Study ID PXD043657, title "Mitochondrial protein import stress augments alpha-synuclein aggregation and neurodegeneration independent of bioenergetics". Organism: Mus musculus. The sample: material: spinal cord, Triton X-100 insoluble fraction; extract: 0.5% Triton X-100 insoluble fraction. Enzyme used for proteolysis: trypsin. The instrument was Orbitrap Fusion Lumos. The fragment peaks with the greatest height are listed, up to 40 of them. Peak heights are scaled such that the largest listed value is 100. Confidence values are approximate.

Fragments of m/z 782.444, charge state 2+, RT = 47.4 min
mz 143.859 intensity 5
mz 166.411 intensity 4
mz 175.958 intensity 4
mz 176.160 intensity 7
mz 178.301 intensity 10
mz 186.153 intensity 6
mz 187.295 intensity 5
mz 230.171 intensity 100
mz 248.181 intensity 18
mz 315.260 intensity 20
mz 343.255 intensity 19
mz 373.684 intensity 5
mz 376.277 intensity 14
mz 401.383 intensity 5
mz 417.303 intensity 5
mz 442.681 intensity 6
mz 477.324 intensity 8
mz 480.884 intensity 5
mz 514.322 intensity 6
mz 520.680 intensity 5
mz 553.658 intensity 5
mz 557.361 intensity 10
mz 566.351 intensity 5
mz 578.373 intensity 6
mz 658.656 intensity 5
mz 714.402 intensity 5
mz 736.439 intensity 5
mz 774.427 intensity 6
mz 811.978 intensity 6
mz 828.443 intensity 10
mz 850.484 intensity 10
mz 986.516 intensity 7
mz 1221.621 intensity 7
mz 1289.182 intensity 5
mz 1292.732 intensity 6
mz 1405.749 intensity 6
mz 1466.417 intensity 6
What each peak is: y1 +K[TMT6plex] 376.28, y2 +T 477.32, y3 +T 578.37, y5 +AS 736.44, y6 +N 850.48, y10 1221.62, b1 +[TMT6plex]-I 343.26, b3 +GN 514.32, b5 +AE 714.40, b6 +N 828.44, b8 +AS 986.52, a1 315.26, tag ion 230.17
Best hit: [TMT6plex]-IGNAENASTTK[TMT6plex] (prob. 99%)
PTMs: a TMT 6/10/11-plex tag on the N-terminus and a TMT 6/10/11-plex tag on K11 | Chemical formula: C60[13C]8H116N16[15N]2O23 | Cleavages seen: 7 of 10 | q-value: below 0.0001 | From protein: E3 ubiquitin-protein ligase RBBP6 (Rbbp6, P97868) | Location: 1220-1230 | Organism: Mus musculus